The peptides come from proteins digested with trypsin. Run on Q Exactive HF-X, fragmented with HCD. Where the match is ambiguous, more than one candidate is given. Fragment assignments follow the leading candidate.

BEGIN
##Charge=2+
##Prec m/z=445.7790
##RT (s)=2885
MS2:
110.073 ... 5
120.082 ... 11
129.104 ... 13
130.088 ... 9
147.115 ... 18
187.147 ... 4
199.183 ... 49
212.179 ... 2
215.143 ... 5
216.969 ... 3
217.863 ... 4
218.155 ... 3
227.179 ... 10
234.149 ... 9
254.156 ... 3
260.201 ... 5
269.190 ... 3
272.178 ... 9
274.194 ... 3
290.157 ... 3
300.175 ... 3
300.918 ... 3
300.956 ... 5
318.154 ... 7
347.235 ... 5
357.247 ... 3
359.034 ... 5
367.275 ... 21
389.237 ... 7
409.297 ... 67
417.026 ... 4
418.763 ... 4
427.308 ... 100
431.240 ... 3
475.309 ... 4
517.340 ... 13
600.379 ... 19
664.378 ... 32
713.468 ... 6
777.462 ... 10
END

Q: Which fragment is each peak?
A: 147.115 [y1], 234.149 [y2], 347.235 [y3], 517.340 [y5], 664.378 [y6], 777.462 [y7], 389.237 [y7++], 227.179 [b2], 431.240 [b4], 129.104 [y1-H2O], 130.088 [y1-NH3], 600.379 [y6-CH4SO], 713.468 [y7-CH4SO], 199.183 [a2], 318.154 [int(LM[Oxidation]G)]

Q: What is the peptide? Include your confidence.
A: LLM[Oxidation]GLLSK (confidence 99%)

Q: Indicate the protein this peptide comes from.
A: 3-phosphoshikimate 1-carboxyvinyltransferase (aroA, A0AB35G0P4, Leuconostoc gelidum), residues 99 to 106; it is shared, with other genes numbering 1.

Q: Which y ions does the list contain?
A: y1, y2, y3, y5, y6 and y7.